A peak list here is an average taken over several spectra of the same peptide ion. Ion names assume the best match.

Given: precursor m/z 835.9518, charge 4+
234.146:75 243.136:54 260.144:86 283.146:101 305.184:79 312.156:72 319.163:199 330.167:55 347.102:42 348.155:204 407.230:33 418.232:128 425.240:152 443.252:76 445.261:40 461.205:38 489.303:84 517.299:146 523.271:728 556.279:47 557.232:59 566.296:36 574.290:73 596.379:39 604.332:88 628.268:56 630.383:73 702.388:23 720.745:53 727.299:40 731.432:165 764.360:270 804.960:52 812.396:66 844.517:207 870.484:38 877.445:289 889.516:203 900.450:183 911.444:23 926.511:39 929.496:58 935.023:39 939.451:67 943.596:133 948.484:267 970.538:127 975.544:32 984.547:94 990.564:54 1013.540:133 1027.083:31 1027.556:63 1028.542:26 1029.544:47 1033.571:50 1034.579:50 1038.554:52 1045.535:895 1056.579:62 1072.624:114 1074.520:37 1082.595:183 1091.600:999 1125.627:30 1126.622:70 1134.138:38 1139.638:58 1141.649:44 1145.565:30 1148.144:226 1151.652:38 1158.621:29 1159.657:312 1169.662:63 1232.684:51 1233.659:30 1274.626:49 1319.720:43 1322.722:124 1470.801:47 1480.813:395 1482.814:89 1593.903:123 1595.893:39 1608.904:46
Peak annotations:
234.146 y2
305.184 y3
489.303 y5
604.332 y6
764.360 y7
877.445 y8
948.484 y9
1045.535 y10
523.271 y10^2
1158.621 y11
1033.571 y30^3
243.136 b2
330.167 b3
443.252 b4
574.290 b5
702.388 b6
1056.579 b10
1169.662 b11
1034.579 b20^2
1232.684 b24^2
312.156 b3-H2O
425.240 b4-H2O
556.279 b5-H2O
1151.652 b11-H2O
926.511 b18-H2O^2
1139.638 b22-H2O^2
347.102 int C[+57.0215]DA
Plausible peptides:
1. EISLMKPGSLLIN[+0.9840]ASRGTVVDIPALC[+57.0215]DALASK (confidence 99%)
Modifications: deamidation on N13 and carbamidomethylation on C26; Calculated monoisotopic mass: 3339.7782 Da

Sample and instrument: Origin (species): Escherichia coli. Fragmentation by HCD.